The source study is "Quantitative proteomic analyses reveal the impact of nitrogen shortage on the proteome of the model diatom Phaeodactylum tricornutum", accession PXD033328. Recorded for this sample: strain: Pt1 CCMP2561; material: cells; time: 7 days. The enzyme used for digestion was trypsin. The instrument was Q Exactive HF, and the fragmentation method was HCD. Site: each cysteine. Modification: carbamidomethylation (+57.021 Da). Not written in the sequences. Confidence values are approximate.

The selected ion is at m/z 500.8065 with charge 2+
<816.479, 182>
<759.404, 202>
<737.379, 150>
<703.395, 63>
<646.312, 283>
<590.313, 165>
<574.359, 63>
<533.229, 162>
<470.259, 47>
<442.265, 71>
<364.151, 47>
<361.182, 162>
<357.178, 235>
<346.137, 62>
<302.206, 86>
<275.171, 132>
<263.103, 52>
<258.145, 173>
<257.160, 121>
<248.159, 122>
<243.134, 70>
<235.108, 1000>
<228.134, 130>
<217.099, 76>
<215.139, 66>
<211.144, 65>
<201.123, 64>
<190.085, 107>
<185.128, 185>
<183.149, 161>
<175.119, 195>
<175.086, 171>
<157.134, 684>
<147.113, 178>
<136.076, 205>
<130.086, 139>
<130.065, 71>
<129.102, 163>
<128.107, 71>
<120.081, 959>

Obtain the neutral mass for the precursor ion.
999.598 Da, where the mass equals 2 times (m/z − 1.00728).

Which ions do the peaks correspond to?
147.113 -> y1 +K, 248.159 -> y2 +T, 574.359 -> y5 +NLV, 703.395 -> y6 +E, 816.479 -> y7 +L, 185.128 -> b2 +AI, 129.102 -> y1-H2O, 130.086 -> y1-NH3, 157.134 -> a2, 357.178 -> internal-LEN, 470.259 -> internal-ILEN

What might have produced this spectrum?
AILENLVTK
Chance of being right: 99%